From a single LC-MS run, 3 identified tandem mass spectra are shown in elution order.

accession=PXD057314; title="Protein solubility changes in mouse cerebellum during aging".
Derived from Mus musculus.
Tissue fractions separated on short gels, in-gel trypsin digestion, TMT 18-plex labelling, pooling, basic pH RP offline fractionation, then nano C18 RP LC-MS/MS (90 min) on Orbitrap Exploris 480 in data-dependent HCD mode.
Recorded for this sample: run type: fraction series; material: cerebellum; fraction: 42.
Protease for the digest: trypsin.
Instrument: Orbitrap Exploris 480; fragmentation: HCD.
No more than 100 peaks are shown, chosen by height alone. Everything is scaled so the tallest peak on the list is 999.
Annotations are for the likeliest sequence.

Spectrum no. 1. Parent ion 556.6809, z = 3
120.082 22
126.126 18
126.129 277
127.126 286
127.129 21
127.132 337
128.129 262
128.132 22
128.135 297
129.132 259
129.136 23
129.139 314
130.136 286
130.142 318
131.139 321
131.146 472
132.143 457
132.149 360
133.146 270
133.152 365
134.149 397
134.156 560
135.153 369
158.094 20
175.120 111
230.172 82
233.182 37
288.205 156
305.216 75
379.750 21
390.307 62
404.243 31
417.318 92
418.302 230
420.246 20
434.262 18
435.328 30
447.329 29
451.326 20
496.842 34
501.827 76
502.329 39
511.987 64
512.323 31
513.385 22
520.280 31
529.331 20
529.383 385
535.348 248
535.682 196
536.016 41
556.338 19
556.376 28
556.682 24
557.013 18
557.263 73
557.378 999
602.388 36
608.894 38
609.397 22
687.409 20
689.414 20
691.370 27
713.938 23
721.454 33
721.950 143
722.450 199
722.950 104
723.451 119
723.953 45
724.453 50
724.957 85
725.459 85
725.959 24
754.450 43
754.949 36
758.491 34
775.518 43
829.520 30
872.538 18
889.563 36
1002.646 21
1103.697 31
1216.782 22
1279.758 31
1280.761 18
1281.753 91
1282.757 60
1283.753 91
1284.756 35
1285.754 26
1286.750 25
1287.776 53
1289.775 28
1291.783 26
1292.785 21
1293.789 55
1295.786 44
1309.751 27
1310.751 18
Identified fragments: 175.120 (y1), 775.518 (y4), 889.563 (y5), 1002.646 (y6), 501.827 (y6++), 1103.697 (y7), 1216.782 (y8), 608.894 (y8++), 158.094 (y1-NH3), 758.491 (y4-NH3), 379.750 (y4-NH3++), 872.538 (y5-NH3), 602.388 (b3-CH4SO), 829.520 (b5-CH4SO), 535.348 (p-CH4SO+++), 556.682 (p+++), 305.216 (whole tag), 126.126 (reporter), 126.129 (reporter), 127.126 (reporter), 127.129 (reporter), 127.132 (reporter), 128.129 (reporter), 128.132 (reporter), 128.135 (reporter), 129.132 (reporter), 129.136 (reporter), 129.139 (reporter), 130.136 (reporter), 130.142 (reporter), 131.139 (reporter), 131.146 (reporter), 132.143 (reporter), 132.149 (reporter), 133.146 (reporter), 133.152 (reporter), 134.149 (reporter), 134.156 (reporter), 135.153 (reporter), 502.329 (y6++ isotope), 535.682 (p-CH4SO+++ isotope), 536.016 (p-CH4SO+++ 2nd isotope), 557.013 (p+++ isotope), 609.397 (y8++ isotope)
Match: (+304.21)-M(+15.99)LTINPAK(+304.21)R 90%

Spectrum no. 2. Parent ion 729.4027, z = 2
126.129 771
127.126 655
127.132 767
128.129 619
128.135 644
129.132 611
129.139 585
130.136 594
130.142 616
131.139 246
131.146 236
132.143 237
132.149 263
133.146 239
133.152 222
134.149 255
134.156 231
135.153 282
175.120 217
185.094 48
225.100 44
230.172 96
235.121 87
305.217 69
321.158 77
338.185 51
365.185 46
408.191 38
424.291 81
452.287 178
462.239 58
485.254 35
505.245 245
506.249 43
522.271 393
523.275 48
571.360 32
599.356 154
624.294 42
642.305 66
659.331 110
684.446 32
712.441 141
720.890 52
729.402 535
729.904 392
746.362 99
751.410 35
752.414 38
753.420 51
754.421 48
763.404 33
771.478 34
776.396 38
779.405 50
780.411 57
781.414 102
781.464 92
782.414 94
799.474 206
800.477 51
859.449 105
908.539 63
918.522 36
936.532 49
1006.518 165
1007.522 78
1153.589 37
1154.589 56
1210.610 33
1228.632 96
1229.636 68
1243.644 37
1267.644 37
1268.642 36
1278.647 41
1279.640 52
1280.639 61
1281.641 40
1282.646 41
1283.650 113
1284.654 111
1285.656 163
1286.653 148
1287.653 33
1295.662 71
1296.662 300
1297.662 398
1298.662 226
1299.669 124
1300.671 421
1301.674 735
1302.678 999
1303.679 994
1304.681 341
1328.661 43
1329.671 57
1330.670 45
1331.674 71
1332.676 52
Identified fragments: 175.120 (y1), 338.185 (y2), 522.271 (y4), 659.331 (y5), 746.362 (y6), 859.449 (y7), 1006.518 (y8), 452.287 (b1), 599.356 (b2), 712.441 (b3), 799.474 (b4), 936.532 (b5), 321.158 (y2-NH3), 408.191 (y3-NH3), 505.245 (y4-NH3), 642.305 (y5-NH3), 781.464 (b4-H2O), 918.522 (b5-H2O), 424.291 (a1), 571.360 (a2), 684.446 (a3), 771.478 (a4), 908.539 (a5), 720.890 (p-NH3++), 729.402 (p++), 485.254 (int. FLSH), 305.217 (whole tag), 126.129 (reporter), 127.126 (reporter), 127.132 (reporter), 128.129 (reporter), 128.135 (reporter), 129.132 (reporter), 129.139 (reporter), 130.136 (reporter), 130.142 (reporter), 131.139 (reporter), 131.146 (reporter), 132.143 (reporter), 132.149 (reporter), 133.146 (reporter), 133.152 (reporter), 134.149 (reporter), 134.156 (reporter), 135.153 (reporter), 506.249 (y4-NH3 isotope), 523.275 (y4 isotope), 729.904 (p++ isotope), 800.477 (b4 isotope), 1007.522 (y8 isotope)
Match: (+304.21)-FFLSHPSYR 99%

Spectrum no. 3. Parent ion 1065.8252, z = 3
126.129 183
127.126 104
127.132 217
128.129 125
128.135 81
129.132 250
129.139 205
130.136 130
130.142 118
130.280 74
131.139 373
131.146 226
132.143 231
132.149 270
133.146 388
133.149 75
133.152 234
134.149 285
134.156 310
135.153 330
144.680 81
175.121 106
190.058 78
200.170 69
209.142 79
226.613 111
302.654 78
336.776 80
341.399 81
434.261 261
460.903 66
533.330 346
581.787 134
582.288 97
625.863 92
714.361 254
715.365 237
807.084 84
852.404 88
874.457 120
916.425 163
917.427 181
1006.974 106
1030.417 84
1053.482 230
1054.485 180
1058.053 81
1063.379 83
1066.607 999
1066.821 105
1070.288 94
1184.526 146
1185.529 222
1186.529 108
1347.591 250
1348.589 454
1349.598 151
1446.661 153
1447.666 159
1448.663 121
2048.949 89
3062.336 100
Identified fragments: 175.121 (y1), 714.361 (y5), 916.425 (y7), 1053.482 (y8), 1184.526 (y9), 1347.591 (y10), 1446.661 (y11), 434.261 (b1), 533.330 (b2), 874.457 (b5), 126.129 (reporter), 127.126 (reporter), 127.132 (reporter), 128.129 (reporter), 128.135 (reporter), 129.132 (reporter), 129.139 (reporter), 130.136 (reporter), 130.142 (reporter), 131.139 (reporter), 131.146 (reporter), 132.143 (reporter), 132.149 (reporter), 133.146 (reporter), 133.149 (reporter), 133.152 (reporter), 134.149 (reporter), 134.156 (reporter), 135.153 (reporter), 715.365 (y5 isotope), 917.427 (y7 isotope), 1054.485 (y8 isotope), 1447.666 (y11 isotope), 1448.663 (y11 2nd isotope)
Match: (+304.21)-EVPEDSNSFESSHVYMHSDYNVYR 90%